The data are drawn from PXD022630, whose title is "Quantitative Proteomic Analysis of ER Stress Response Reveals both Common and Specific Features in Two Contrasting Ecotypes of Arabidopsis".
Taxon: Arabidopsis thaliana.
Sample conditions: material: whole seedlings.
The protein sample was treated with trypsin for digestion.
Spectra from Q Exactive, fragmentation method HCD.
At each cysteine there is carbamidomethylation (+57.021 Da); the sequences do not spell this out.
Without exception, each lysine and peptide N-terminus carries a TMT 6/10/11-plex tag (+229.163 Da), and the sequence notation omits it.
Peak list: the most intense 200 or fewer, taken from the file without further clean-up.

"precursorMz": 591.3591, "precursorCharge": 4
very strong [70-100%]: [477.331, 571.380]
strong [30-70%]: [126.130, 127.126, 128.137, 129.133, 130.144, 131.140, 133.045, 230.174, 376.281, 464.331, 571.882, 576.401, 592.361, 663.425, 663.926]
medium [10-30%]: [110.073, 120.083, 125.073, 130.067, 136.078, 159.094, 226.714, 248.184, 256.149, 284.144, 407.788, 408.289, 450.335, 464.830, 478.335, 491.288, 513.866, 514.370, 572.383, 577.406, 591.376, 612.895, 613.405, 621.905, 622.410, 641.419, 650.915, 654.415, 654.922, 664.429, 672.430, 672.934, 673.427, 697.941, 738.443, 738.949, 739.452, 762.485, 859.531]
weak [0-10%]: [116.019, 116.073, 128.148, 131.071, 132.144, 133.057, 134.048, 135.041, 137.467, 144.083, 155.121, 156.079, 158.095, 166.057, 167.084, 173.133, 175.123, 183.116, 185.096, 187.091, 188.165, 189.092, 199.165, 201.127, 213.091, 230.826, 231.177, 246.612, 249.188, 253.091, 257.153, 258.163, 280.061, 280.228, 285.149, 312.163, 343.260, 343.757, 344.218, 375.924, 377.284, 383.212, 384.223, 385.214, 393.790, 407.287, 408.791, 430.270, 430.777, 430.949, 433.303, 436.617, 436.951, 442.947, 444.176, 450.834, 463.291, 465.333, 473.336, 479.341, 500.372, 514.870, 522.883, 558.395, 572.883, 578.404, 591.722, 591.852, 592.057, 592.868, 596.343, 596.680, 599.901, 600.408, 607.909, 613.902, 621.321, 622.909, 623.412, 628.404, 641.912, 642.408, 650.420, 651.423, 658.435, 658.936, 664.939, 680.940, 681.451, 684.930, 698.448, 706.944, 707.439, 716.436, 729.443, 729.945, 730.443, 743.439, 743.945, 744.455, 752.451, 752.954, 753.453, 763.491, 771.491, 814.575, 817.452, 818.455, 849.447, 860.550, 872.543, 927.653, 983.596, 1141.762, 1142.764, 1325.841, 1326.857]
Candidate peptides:
#1 KVQIVDTTCPWVTK (99%)
PTMs: only the fixed ones | Formula: C99[13C]12H183N22[15N]3O28S | Precursor mass error: +15.8 ppm | Bonds covered: 12 of 13 | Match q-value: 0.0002 | Order not fixed by the main ion series: K1-V2
Interpreted peaks: 126.130 (tag reporter) | 127.126 (tag reporter) | 128.137 (tag reporter) | 129.133 (tag reporter) | 130.144 (tag reporter) | 131.140 (tag reporter) | 132.144 (tag reporter+i) | 133.045 (immonium C(cam)) | 134.048 (immonium C(cam)+i) | 159.094 (immonium W) | 173.133 (internal-VT-CO) | 183.116 (internal-VT-H2O) | 201.127 (internal-VT) | 230.174 (tag ion) | 231.177 (tag ion+i) | 256.149 (internal-PW-CO) | 257.153 (internal-PW-CO+i) | 284.144 (internal-PW) | 285.149 (internal-PW+i) | 343.757 (b2²⁺) | 376.281 (y1) | 377.284 (y1+i) | 383.212 (internal-PWV) | 407.788 (b3²⁺) | 408.289 (b3²⁺+i) | 408.791 (b3²⁺+2i) | 430.270 (y5²⁺) | 430.777 (y5²⁺+i) | 444.176 (internal-CPW) | 464.331 (b4²⁺) | 464.830 (b4²⁺+i) | 465.333 (b4²⁺+2i) | 477.331 (y2) | 478.335 (y2+i) | 479.341 (y2+2i) | 513.866 (b5²⁺) | 514.370 (b5²⁺+i) | 514.870 (b5²⁺+2i) | 558.395 (y3-H2O) | 571.380 (b6²⁺) | 571.882 (b6²⁺+i) | 572.383 (b6²⁺+2i) | 572.883 (b6²⁺+3i) | 576.401 (y3) | 577.406 (y3+i) | 578.404 (y3+2i) | 612.895 (b7-H2O²⁺) | 613.405 (b7-H2O²⁺+i) | 613.902 (b7-H2O²⁺+2i) | 621.905 (b7²⁺) | 622.410 (b7²⁺+i) | 622.909 (b7²⁺+2i) | 623.412 (b7²⁺+3i) | 663.425 (b8-H2O²⁺) | 663.926 (b8-H2O²⁺+i) | 664.429 (b8-H2O²⁺+2i) | 664.939 (b8-H2O²⁺+3i) | 672.430 (b8²⁺) | 672.934 (b8²⁺+i) | 673.427 (b8²⁺+2i) | 743.439 (b9-H2O²⁺) | 752.451 (b9²⁺) | 752.954 (b9²⁺+i) | 753.453 (b9²⁺+2i) | 762.485 (y4) | 763.491 (y4+i) | 814.575 (b3) | 859.531 (y5) | 927.653 (b4) | 1141.762 (b6) | 1142.764 (b6+i) | 1325.841 (b8-H2O) | 1326.857 (b8-H2O+i)